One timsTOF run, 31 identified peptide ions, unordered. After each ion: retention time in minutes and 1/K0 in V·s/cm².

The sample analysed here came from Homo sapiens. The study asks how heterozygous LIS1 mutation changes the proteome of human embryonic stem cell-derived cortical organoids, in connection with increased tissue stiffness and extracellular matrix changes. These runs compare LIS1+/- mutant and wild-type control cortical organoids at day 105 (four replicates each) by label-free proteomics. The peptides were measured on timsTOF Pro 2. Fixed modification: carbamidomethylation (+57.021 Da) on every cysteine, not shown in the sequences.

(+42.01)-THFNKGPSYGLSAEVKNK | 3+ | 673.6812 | 28.9 min | 0.930
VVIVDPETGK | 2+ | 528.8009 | 29.1 min | 0.830
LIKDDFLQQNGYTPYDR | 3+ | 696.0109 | 51.3 min | 0.835
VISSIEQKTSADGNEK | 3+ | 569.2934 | 14.0 min | 0.823
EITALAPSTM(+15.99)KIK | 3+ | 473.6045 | 29.4 min | 0.796
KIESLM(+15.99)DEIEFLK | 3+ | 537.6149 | 59.9 min | 0.783
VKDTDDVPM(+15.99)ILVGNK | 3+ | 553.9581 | 40.6 min | 0.740
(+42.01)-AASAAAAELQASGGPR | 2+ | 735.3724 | 48.9 min | 1.033
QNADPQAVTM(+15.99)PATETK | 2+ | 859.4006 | 20.1 min | 1.013
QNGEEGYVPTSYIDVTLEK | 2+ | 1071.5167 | 62.4 min | 1.148
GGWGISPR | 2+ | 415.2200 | 26.5 min | 0.739
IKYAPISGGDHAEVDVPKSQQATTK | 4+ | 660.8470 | 30.6 min | 0.913
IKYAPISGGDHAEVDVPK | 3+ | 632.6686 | 35.6 min | 0.890
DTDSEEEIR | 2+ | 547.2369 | 11.3 min | 0.828
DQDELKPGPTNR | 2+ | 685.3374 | 11.0 min | 0.918
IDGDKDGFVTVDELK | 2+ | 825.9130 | 46.2 min | 1.029
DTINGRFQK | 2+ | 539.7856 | 10.7 min | 0.832
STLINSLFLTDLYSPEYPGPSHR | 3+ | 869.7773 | 85.5 min | 0.940
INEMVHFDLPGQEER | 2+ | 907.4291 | 52.3 min | 1.036
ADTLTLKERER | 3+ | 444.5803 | 9.7 min | 0.733
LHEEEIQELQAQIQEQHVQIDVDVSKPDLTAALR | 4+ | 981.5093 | 81.4 min | 1.077
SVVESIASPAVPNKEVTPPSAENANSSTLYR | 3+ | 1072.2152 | 52.2 min | 1.016
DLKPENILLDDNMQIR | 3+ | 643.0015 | 63.3 min | 0.815
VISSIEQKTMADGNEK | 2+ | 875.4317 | 22.3 min | 1.068
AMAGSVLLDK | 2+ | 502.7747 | 34.1 min | 0.798
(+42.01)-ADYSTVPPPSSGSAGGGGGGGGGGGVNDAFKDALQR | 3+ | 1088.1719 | 57.2 min | 1.038
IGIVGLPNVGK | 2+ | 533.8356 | 53.6 min | 0.835
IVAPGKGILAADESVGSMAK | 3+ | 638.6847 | 49.9 min | 0.920
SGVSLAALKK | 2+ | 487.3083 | 21.1 min | 0.815
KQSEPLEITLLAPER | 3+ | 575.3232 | 55.4 min | 0.832
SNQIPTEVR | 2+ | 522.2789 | 18.2 min | 0.821